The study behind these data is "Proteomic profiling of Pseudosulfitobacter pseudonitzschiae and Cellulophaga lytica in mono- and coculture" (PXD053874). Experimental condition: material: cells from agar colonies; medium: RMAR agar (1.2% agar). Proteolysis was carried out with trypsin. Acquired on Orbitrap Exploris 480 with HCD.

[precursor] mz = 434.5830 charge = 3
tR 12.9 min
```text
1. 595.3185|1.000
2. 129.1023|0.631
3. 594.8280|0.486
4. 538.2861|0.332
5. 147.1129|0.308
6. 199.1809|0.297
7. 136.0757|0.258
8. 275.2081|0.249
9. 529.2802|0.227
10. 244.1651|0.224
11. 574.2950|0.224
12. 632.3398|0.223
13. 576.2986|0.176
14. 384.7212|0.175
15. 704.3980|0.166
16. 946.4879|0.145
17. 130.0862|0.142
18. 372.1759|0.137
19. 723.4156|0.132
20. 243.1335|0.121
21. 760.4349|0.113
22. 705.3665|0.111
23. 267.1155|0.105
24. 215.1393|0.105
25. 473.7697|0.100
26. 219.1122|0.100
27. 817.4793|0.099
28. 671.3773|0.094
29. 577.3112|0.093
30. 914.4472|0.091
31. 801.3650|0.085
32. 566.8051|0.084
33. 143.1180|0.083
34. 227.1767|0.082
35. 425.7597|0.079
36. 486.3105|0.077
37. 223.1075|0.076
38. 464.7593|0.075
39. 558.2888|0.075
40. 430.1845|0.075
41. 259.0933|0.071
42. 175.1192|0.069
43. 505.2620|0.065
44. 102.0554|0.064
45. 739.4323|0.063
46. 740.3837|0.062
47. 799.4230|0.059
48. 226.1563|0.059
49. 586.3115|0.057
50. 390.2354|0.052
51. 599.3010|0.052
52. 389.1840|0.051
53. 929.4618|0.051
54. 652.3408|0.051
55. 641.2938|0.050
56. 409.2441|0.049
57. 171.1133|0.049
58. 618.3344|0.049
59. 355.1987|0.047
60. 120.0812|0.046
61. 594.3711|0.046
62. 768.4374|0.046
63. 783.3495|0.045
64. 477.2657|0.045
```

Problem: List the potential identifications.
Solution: ILEEIKADDKK [secure]

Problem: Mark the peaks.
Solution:
129.1023,y1-18
594.8280,y10^2
538.2861,y9^2
147.1129,y1
199.1809,a2
275.2081,y2
529.2802,y9-18^2
576.2986,y5
704.3980,y6
130.0862,y1-17
372.1759,int. LEE
473.7697,y8^2
817.4793,y7
227.1767,b2
464.7593,y8-18^2
558.2888,y5-18
505.2620,y4
102.0554,E immonium
586.3115,y10-17^2
390.2354,y3
409.2441,y7^2

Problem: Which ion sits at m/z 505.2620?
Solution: m/z 505.2620 is due to y4, that is, the last 4 residues (DDKK), charge 1+.

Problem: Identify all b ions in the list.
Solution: b2.

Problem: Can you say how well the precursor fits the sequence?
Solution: Expected m/z 434.5819; deviation +2.6 ppm.